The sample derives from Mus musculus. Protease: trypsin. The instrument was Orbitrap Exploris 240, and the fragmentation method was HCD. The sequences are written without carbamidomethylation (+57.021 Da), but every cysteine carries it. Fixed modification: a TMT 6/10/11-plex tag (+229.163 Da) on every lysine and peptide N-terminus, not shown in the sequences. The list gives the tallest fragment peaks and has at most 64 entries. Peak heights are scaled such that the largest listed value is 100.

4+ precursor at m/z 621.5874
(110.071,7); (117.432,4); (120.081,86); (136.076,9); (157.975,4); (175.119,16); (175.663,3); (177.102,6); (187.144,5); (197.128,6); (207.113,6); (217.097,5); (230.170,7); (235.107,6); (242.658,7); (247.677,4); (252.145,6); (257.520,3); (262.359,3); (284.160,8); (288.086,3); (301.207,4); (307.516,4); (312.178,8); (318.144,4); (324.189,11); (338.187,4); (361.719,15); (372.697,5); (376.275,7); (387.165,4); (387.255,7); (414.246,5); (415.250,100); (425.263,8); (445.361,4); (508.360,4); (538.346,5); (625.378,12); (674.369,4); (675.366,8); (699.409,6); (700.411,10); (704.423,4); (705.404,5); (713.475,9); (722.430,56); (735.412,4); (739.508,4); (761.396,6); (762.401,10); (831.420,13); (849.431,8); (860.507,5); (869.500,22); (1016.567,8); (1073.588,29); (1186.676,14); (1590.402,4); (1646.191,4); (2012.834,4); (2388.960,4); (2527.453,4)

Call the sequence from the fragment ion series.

The precursor's neutral mass is 2482.320 Da, given m/z 621.5874 and charge 4+.

y ladder, starting at 19.018 for water plus a proton, read from the C-terminus:
y1 175.119: +156.101 = R
y2 312.178: +137.059 = H
y3 425.263: +113.085 = L/I
y4 538.346: +113.083 = L/I
y5 625.378: +87.032 = S
y6 722.430: +97.052 = P
y7 869.500: +147.070 = F
y8 1016.567: +147.067 = F
y9 1073.588: +57.021 = G
y10 1186.676: +113.088 = L/I
Going from the last y ion to the whole peptide (MH+): 1296.65 = unidentified residues

b series | from N-terminus | start H+ (1.007):
b1 301.207: +300.200 = A with the terminal +229.16
b2 415.250: +114.043 = N
b4 675.366: +260.116 = a gap that may be L/I + M(+15.99), or P + Y (this step gives no order)
b5 762.401: +87.035 = S
b6 849.431: +87.030 = S

Across the two ladders, b 849.431 to the complement of y 1186.676: 448.23 = unidentified residues

The steps fix AN(260.116 Da)SS(448.23 Da)LGFFPSLLHR, where a mass stands for residues that they leave open. Leu and Ile weigh the same, so both are written L.

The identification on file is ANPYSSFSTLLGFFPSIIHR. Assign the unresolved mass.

PY accounts for the 260.116 gap (calc. 260.116).
FSTL accounts for the 448.23 gap (calc. 448.232).
Its calculated mass is 2482.321 Da, and the precursor gives 2482.320.

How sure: confident
Labelled peaks: y1 +R at 175.119, y2 +H at 312.178, y3 +I at 425.263, y4 +I at 538.346, y5 +S at 625.378, y6 +P at 722.430, y6++ at 361.719, y7 +F at 869.500, y8 +F at 1016.567, y9 +G at 1073.588, y10 +L at 1186.676, b1 +A at 301.207, b2 +N at 415.250, b4 +PY at 675.366, b5 +S at 762.401, b6 +S at 849.431, y6-H2O at 704.423, y6-NH3 at 705.404, y13-H2O++ at 735.412, b6-H2O at 831.420, a2 at 387.255, int(SF-CO) at 207.113, int(SF-H2O) at 217.097, int(SF) at 235.107, immonium H at 110.071, immonium F at 120.081, immonium Y at 136.076, cleaved tag at 230.170